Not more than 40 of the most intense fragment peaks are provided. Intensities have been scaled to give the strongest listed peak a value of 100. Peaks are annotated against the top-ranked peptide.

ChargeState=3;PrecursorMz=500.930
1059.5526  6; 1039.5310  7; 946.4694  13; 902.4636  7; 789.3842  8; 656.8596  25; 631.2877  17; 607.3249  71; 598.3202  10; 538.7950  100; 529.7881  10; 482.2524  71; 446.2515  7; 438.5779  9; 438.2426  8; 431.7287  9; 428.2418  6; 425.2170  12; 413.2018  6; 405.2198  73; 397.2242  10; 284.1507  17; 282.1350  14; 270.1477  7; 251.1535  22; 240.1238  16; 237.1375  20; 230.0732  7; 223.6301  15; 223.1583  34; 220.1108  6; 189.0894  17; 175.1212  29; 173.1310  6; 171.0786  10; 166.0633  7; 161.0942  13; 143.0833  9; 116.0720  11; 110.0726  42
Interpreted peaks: 175.1212 y(1) +R | 446.2515 y(3) +RD | 223.6301 y(3)++ | 431.7287 y(7)++ | 482.2524 y(8)++ +T | 538.7950 y(9)++ +I | 607.3249 y(10)++ +H | 405.2198 y(10)+++ | 656.8596 y(11)++ +V | 438.2426 y(11)+++ | 189.0894 b(2) +ST | 425.2170 b(4) +VH | 428.2418 y(3)-H2O | 631.2877 y(5)-NH3 | 946.4694 y(8)-NH3 | 1059.5526 y(9)-NH3 | 529.7881 y(9)-H2O++ | 598.3202 y(10)-H2O++ | 171.0786 b(2)-H2O | 270.1477 b(3)-H2O | 161.0942 a(2) | 397.2242 a(4) | 223.1583 internal HI-CO | 237.1375 internal VH | 251.1535 internal HI | 110.0726 imm H | 438.5779 y(11)+++ iso1
Candidate peptides:
1) STVHITTISDRDR (confident)
Modifications: none
Molecular formula: C61H105N21O23
Theoretical neutral mass: 1499.7692 Da
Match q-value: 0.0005

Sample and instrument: Derived from Drosophila melanogaster. S2 cells transfected with HA- or Flag-tagged Gox; RIPA lysis; immunoprecipitation with antibody magnetic beads; digestion; nanoLC C18 with LTQ-Orbitrap Velos Pro (CID, experiment 1) or Orbitrap Eclipse with Aurora column (HCD, experiments 2-3), data-dependent. Experimental condition: strain: Schneider 2 (S2) cells; material: cultured cells; medium: Sf-900II serum-free medium. Protein digestion was performed with trypsin.